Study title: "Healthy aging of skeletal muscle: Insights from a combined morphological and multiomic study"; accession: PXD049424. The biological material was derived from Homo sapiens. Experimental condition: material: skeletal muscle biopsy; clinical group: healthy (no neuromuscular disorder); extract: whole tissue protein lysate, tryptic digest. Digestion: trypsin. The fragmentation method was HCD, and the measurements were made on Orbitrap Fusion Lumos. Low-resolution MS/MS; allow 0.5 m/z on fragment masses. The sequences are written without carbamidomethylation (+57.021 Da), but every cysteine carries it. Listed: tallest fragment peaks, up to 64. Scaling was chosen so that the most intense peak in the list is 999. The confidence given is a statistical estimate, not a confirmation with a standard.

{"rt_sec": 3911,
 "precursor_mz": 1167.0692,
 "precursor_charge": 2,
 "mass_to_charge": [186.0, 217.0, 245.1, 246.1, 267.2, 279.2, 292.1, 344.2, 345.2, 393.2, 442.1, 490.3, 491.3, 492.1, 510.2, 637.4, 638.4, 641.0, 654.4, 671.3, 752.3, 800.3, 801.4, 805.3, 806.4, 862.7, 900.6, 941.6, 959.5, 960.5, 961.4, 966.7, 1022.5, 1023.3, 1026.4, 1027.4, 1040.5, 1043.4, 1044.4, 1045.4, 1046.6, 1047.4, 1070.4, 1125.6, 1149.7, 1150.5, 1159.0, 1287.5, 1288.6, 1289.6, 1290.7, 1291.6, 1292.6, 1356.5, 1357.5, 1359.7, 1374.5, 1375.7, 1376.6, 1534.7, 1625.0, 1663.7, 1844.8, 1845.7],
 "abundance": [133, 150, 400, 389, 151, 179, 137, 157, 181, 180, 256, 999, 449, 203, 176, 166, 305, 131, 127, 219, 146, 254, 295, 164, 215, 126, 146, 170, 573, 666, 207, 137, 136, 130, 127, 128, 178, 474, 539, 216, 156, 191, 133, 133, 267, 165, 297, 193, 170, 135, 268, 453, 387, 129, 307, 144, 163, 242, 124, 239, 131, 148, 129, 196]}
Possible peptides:
1. YQLEHENEPFSPGPAFPFVK	99%
Modified residues: none
Elemental formula: C111H153N25O31
Calculated mass: 2332.1164 Da
Precursor error: +3.2 ppm
Matched intensity: 39%
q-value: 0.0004
Source protein: Cytosolic 5'-nucleotidase 1A (NT5C1A, Q9BXI3)
Protein positions: 82-101
Residues the ladder does not order: Y1-Q2, L3-E4, N7-E8, P9-F10, P12-G13, P14-A15, V19-K20
Marked peaks: 393.2 [y3]; 490.3 [y4]; 637.4 [y5]; 805.3 [y7]; 959.5 [y9]; 1290.7 [y12]; 900.6 [y16^2]; 292.1 [b2]; 671.3 [b5]; 800.3 [b6]; 1043.4 [b8]; 1287.5 [b10]; 1374.5 [b11]; 1044.4 [b18^2]; 654.4 [b5-NH3]; 1026.4 [b8-NH3]; 1356.5 [b11-H2O]; 1357.5 [b11-NH3]; 491.3 [y4 M+1]; 1288.6 [b10 M+1]